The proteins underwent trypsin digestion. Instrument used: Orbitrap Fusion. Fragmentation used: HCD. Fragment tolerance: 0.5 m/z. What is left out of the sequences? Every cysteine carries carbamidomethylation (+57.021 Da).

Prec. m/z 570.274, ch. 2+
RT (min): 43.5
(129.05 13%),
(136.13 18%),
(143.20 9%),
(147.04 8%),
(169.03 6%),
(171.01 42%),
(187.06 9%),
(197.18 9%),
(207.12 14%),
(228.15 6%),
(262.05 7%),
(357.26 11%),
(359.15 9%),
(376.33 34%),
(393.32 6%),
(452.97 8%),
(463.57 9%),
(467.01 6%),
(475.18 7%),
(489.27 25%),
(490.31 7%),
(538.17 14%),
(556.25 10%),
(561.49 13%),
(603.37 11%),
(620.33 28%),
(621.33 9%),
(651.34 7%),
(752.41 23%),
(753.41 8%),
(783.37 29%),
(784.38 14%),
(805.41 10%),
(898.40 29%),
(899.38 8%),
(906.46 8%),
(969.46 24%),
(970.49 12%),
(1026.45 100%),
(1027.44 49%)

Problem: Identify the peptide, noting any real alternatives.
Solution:
* IGADYMINDK | firm, 99%

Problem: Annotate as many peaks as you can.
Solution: 129.05 -> y1-18; 136.13 -> immonium Y; 143.20 -> a2; 147.04 -> y1; 171.01 -> b2; 262.05 -> y2; 357.26 -> b4; 359.15 -> y3-17; 376.33 -> y3; 489.27 -> y4; 490.31 -> y4 13C; 561.49 -> precursor-18(2+); 603.37 -> y5-17; 620.33 -> y5; 621.33 -> y5 13C; 651.34 -> b6; 783.37 -> y6; 784.38 -> y6 13C; 898.40 -> y7; 899.38 -> y7 13C; 969.46 -> y8; 970.49 -> y8 13C; 1026.45 -> y9; 1027.44 -> y9 13C